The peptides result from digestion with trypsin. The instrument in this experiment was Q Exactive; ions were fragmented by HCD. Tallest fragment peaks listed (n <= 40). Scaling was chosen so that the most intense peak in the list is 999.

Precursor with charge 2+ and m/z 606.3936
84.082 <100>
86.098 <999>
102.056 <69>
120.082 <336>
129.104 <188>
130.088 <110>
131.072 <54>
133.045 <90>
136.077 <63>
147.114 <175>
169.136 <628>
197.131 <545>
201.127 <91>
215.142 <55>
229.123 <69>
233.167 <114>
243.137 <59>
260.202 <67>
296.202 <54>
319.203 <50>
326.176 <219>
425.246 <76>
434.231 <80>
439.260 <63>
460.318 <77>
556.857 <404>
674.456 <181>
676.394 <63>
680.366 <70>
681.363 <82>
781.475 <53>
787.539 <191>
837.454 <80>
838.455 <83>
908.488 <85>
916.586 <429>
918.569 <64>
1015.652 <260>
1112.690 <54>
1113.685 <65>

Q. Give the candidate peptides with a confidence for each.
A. {"VPVEITISLLK": "firm"}

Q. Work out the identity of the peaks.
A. 84.082 immonium K-NH3, 86.098 immonium L/I, 102.056 immonium E, 129.104 y1-H2O, 130.088 y1-NH3, 147.114 y1, 169.136 a2, 197.131 b2, 201.127 int. IS, 215.142 int. IT, 229.123 int. VE, 243.137 int. EI, 260.202 y2, 296.202 b3, 326.176 int. PVE, 425.246 b4, 439.260 int. PVEI, 460.318 y4, 556.857 y10^2, 674.456 y6, 787.539 y7, 916.586 y8, 1015.652 y9, 1112.690 y10, 1113.685 y10 13C

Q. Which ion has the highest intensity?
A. For m/z 86.098, the assignment is immonium L/I: the immonium ion of leucine or isoleucine.

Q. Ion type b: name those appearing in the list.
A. b2, b3 and b4.

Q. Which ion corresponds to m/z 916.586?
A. Ion: y8. m/z: 916.586. Corresponds to the last 8 residues (EITISLLK), charge 1+.

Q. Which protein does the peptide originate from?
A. UMP-CMP kinase (CMPK1, P30085), residues 63 to 73.